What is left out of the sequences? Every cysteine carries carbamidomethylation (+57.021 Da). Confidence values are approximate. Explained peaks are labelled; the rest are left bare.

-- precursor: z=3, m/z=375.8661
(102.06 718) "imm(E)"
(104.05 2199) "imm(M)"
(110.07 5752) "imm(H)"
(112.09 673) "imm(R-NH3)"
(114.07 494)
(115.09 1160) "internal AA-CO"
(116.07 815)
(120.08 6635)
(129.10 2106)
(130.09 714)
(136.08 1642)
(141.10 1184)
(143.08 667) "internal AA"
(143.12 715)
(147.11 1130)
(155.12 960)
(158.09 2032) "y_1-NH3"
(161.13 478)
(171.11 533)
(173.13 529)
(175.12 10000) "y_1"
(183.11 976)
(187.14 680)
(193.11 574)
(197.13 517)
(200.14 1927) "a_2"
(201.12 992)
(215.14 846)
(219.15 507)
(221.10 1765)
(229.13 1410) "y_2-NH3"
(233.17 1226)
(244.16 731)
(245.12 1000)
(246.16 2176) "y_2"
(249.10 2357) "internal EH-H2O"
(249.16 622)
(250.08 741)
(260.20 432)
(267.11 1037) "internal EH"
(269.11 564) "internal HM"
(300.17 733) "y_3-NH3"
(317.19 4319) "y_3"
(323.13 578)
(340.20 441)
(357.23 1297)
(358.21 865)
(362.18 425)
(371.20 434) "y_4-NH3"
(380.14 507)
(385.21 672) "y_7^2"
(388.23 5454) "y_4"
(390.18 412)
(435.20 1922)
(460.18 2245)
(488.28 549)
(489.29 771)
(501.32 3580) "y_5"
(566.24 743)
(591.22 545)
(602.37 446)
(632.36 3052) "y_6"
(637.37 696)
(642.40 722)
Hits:
  NLEHMLAAAR - 99%
Modifications: none; Chemical formula: C47H80N16O14S; Monoisotopic mass: 1124.5761 Da; Precursor mass error: +0.4 ppm; Bonds covered: 7 of 9; Order not shown by the fragments: N1-E3

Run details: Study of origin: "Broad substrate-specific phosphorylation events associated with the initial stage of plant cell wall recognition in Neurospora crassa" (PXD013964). Sample origin: Neurospora crassa. The sample: strain: FGSC 2489; genotype: wild type; medium: Vogel's salts, pre-grown on 2% sucrose; treatment: D-galacturonic acid + L-rhamnose; dose: 1 mM each; time: 2 minute. Digested with trypsin. Recorded on Q Exactive.